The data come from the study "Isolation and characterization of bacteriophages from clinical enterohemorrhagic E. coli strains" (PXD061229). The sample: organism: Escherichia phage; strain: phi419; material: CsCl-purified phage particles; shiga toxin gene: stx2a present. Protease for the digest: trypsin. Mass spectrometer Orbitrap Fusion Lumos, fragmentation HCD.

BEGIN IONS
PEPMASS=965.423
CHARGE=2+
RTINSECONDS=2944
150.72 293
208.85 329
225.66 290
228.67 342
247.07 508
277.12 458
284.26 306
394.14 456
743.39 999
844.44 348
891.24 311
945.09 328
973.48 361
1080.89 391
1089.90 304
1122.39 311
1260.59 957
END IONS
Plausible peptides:
  MDFEFTGEETPEQLEK, probability 0.90
Theoretical neutral mass: 1928.8350 Da
Backbone bonds with an ion: 6 of 15
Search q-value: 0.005
Order not fixed by the main ion series: M1-D2, E4-F5, T6-E8, P11-K16
Fragment matches: 247.07 = b2, 277.12 = internal-FE, 394.14 = b3, 743.39 = y6, 844.44 = y7, 973.48 = y8, 1260.59 = y11